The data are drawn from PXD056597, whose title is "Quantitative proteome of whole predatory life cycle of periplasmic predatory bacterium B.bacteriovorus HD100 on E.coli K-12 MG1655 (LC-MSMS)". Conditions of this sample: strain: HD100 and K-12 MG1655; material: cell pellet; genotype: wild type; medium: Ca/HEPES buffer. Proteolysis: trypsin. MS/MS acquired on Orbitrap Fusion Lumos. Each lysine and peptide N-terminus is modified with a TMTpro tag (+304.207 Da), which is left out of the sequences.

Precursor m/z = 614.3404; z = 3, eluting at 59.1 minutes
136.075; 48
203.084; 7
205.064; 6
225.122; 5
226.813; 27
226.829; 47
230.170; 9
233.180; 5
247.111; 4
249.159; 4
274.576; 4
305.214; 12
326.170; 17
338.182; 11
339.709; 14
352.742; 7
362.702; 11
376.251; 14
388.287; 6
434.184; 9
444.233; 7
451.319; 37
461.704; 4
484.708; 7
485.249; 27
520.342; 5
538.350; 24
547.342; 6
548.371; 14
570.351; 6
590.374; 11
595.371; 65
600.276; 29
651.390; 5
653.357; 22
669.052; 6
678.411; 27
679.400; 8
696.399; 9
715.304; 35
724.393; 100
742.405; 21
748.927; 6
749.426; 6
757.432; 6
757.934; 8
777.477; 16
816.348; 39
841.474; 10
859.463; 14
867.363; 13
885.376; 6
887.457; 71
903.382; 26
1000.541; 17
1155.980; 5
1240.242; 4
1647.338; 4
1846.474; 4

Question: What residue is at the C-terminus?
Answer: Lysine, i.e. K.

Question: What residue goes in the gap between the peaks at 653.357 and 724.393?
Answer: Observed 71.036, residue mass 71.037, matched to alanine (A).

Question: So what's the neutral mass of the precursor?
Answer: 1839.999 Da; that is (m/z − 1.00728) times 3.

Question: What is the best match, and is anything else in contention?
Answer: AYGGAYIVM(+15.99)GSK, 0.99

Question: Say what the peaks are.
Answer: 451.319 y1 | 538.350 y2 | 595.371 y3 | 742.405 y4 | 841.474 y5 | 376.251 b1 | 653.357 b4 | 724.393 b5 | 887.457 b6 | 1000.541 b7 | 520.342 y2-18 | 678.411 y4-64 | 362.702 y4-18^2+ | 777.477 y5-64 | 696.399 a5 | 859.463 a6 | 205.064 int. M(+15.99)G | 247.111 int. VM(+15.99) | 136.075 imm. Y | 305.214 cleaved tag

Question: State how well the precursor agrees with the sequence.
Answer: Using the theoretical m/z of 614.3423, one obtains an error of -3.1 ppm.

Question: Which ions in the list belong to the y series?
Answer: y1, y2, y3, y4 and y5.

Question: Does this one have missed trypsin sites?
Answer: The peptide contains none.